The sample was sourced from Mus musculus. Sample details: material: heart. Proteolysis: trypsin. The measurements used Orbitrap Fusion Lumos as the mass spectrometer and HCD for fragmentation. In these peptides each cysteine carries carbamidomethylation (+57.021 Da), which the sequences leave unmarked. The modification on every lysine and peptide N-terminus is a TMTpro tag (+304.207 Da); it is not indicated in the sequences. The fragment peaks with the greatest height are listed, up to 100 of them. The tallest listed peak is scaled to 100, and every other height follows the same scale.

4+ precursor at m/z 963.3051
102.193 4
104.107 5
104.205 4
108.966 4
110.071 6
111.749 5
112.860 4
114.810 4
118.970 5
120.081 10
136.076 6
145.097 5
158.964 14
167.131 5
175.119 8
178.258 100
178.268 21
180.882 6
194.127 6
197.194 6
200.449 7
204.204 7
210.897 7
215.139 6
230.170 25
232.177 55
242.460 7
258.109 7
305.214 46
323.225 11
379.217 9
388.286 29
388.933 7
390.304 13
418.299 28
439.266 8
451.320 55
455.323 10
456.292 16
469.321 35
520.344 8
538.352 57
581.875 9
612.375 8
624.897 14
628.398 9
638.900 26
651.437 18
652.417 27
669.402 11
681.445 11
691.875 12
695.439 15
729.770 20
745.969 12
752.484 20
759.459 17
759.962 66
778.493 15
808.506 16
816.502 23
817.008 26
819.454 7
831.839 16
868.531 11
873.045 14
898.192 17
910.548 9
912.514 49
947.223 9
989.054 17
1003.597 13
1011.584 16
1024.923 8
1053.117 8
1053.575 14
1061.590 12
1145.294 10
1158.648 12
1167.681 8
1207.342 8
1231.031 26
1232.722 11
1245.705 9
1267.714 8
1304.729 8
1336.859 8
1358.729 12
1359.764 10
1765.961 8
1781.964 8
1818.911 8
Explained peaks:
mz,ion
120.081,imm F
305.214,cleaved tag
390.304,a1
418.299,b1
451.320,y1
469.321,b3²⁺
520.344,y2-H2O
538.352,y2
581.875,b5²⁺
638.900,b6²⁺
651.437,y3
695.439,b7²⁺
752.484,y4
759.962,b8²⁺
816.502,b9²⁺
817.008,b9²⁺ iso1
873.045,b10²⁺
898.192,b16³⁺
912.514,y5
947.223,b17³⁺
989.054,y12²⁺
1011.584,y6
1053.575,y13²⁺
1158.648,y7
1358.729,y9
Candidate: ISKPQNLEILEGEKAEFVCTISK, probability 0.90
PTMs: only the fixed ones
Molecular formula: C148[13C]28H293N33[15N]8O50S
Calculated monoisotopic mass: 3849.2068 Da
Error: -4.0 ppm
Share of listed intensity explained: 43%
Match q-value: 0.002
Source protein: Titin (Ttn, A2ASS6)
Taxon: Mus musculus
Measured neutral mass: 3849.191 Da